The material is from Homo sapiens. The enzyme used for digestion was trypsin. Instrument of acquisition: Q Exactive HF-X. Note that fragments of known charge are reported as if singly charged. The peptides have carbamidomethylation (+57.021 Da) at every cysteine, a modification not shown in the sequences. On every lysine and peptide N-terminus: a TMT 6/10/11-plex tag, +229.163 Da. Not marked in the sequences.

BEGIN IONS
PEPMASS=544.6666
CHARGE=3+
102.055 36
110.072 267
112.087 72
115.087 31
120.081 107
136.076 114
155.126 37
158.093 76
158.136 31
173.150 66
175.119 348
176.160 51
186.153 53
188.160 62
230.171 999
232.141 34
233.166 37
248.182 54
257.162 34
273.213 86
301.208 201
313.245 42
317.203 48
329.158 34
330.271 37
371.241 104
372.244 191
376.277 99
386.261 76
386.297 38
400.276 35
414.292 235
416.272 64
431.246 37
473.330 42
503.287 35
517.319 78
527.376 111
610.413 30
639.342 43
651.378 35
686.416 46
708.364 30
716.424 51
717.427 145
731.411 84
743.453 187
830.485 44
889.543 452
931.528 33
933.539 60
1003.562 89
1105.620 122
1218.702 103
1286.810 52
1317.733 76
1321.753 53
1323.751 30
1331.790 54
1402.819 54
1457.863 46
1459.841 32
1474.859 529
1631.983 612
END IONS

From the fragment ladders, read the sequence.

The precursor appears at m/z 544.6666 with charge 3+; its neutral mass is 1630.978 Da.

For the y series, read from the C-terminus and start from water plus a proton (19.018):
y1 175.119: +156.101 = R
y2 232.141: +57.022 = G
y ion 889.543: +657.402 = a gap, left open
y ion 1105.620: +216.077 = perhaps D + T, or E + S (order unknown)
y ion 1218.702: +113.082 = L/I
y ion 1331.790: +113.088 = L/I
Whole peptide (MH+) minus the last y ion: 300.20 = A with the terminal +229.16

In the b series, reading runs from the N-terminus and begins at a proton (1.007):
b1 301.208: +300.201 = A with the terminal +229.16
b2 414.292: +113.084 = L/I
b3 527.376: +113.084 = L/I
b5 743.453: +216.077 = perhaps D + T, or E + S (order unknown)
b6 830.485: +87.032 = S
b8 1286.810: +456.325 = perhaps K(+229.16) + V (order unknown)
From the last b ion to the whole peptide (MH+ - H2O): 327.16 = a gap, left open

The complement of y 232.141 lies 114.04 from b 1286.810: N

Partial sequence: ALL[216.077]S[456.325]NGR. L = Leu or Ile.

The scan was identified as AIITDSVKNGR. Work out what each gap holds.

216.077 Da is TD, whose residues add up to 216.075.
456.325 Da is VK[+229.1629], whose residues add up to 456.326.
Peptide mass: 1630.977 Da (calculated).

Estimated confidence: near certain
Peak assignments: 112.09 [imm R-NH3] | 158.09 [y1-NH3] | 175.12 [y1] | 230.17 [whole tag] | 232.14 [y2] | 273.21 [a1] | 301.21 [b1] | 329.16 [y3-NH3] | 386.30 [a2] | 414.29 [b2] | 527.38 [b3] | 610.41 [b4-H2O] | 686.42 [y4-NH3] | 743.45 [b5] | 830.49 [b6] | 889.54 [y6] | 1105.62 [y8] | 1218.70 [y9] | 1286.81 [b8] | 1331.79 [y10] | 1631.98 [parent]